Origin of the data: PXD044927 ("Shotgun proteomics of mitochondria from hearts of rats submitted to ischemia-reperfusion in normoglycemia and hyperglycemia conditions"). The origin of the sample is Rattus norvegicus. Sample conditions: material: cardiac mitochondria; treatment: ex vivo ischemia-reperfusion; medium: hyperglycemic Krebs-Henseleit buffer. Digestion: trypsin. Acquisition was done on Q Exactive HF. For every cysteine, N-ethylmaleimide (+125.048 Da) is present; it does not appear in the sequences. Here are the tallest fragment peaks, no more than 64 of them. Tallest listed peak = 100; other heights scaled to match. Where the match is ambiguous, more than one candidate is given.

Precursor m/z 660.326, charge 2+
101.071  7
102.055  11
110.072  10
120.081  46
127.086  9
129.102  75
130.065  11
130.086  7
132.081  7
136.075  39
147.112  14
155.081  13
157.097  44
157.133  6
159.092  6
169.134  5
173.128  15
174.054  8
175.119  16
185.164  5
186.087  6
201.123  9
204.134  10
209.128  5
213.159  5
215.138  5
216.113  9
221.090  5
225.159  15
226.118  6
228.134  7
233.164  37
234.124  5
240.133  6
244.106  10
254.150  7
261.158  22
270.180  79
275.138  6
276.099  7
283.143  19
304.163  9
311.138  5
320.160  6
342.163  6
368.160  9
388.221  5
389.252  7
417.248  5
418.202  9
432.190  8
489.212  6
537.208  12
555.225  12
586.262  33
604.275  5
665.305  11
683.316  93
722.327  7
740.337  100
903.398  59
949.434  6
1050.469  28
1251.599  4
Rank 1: GVLFYGPPGCGK
Estimated confidence: firm
Modified residues: only the fixed ones
Intensity explained: 74%
Bond coverage: 10 of 11
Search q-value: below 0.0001
Source protein: Transitional endoplasmic reticulum ATPase (Vcp, P46462)
Protein positions: 513-524
Protein's organism: Rattus norvegicus
Observed mass: 1318.637 Da
Order taken from the database: G1-V2
Fragment ions:
- 147.11: y1
- 204.13: y2
- 432.19: y3
- 489.21: y4
- 586.26: y5
- 683.32: y6
- 342.16: y6(2+)
- 740.34: y7
- 903.40: y8
- 1050.47: y9
- 157.10: b2
- 270.18: b3
- 417.25: b4
- 130.09: y1-NH3
- 129.10: a2
- 389.25: a4
- 127.09: GP-CO internal
- 155.08: GP internal
- 185.16: VL-CO internal
- 213.16: VL internal
- 221.09: YG internal
- 233.16: LF-CO internal
- 261.16: LF internal
- 283.14: FY-CO internal
- 311.14: FY internal
- 368.16: FYG internal
- 537.21: PPGCG internal
- 120.08: imm(F)
- 136.08: imm(Y)